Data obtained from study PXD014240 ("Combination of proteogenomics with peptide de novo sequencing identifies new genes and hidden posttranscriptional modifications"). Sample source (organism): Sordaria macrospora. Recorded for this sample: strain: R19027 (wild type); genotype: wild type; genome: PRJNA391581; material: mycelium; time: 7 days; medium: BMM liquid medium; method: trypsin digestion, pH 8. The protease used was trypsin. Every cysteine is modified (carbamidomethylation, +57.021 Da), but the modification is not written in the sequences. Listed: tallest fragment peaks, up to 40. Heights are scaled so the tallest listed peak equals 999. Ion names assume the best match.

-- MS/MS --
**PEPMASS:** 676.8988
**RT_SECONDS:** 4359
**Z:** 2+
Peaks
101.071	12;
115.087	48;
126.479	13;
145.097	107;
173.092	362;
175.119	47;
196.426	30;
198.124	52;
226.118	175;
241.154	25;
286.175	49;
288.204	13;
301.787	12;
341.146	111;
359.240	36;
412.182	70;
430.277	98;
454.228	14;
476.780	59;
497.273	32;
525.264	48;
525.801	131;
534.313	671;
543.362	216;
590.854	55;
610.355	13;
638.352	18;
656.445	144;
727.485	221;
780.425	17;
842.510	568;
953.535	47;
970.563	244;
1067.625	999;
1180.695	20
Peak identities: 175.119 [y1 +R], 288.204 [y2 +I], 359.240 [y3 +A], 430.277 [y4 +A], 543.362 [y5 +L], 656.445 [y6 +I], 727.485 [y7 +A], 842.510 [y8 +D], 970.563 [y9 +Q], 1067.625 [y10 +P], 534.313 [y10++], 1180.695 [y11 +L], 590.854 [y11++], 173.092 [b2 +TA], 286.175 [b3 +L], 953.535 [y9-NH3], 476.780 [y9-H2O++], 525.801 [y10-NH3++], 145.097 [a2], 198.124 [internal PQ-CO], 226.118 [internal PQ], 341.146 [internal PQD], 412.182 [internal PQDA], 454.228 [internal LPQD], 525.264 [internal PQDAI], 638.352 [internal PQDAIL], 101.071 [imm(Q)]
What it could be:
1) TALPQDAILAAIR (confidence 0.99)
PTMs: none; Molecular formula: C60H105N17O18; Share of listed intensity explained: 96%; Bonds covered: 11 of 12; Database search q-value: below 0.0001; From protein: xanthine dehydrogenase (SMACR_04084, A0A8S8ZLZ7); Taxon: Sordaria macrospora; Order not shown by the fragments: T1-A2